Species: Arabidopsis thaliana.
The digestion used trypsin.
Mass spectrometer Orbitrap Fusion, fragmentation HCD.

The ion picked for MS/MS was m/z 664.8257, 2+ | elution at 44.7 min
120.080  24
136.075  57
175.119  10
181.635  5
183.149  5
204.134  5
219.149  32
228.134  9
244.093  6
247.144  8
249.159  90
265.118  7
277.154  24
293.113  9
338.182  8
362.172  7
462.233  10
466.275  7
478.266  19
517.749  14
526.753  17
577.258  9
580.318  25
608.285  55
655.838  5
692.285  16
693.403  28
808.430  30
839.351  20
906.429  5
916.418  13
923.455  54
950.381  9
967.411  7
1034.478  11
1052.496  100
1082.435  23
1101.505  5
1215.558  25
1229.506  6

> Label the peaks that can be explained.
175.119 -> y1, 338.182 -> y2, 466.275 -> y3, 580.318 -> y4, 693.403 -> y5, 808.430 -> y6, 923.455 -> y7, 462.233 -> y7++, 1052.496 -> y8, 526.753 -> y8++, 1215.558 -> y9, 608.285 -> y9++, 277.154 -> b2, 906.429 -> y7-NH3, 517.749 -> y8-H2O++, 249.159 -> a2, 228.134 -> IN internal, 265.118 -> YE-CO internal, 293.113 -> YE internal, 136.075 -> immonium Y

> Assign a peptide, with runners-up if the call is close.
LYEDDINKYR (confidence 99%)

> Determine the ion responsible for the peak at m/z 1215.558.
mz=1215.558; ion=y9; description=the last 9 residues (YEDDINKYR), charge 1+

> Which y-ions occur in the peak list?
y1, y2, y3, y4, y5, y6, y7, y8 and y9.

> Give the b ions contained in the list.
b2.

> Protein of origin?
Eukaryotic translation initiation factor 3 subunit C (TIF3C1, O49160), residues 154 to 163 (other genes whose proteins hold it: 3).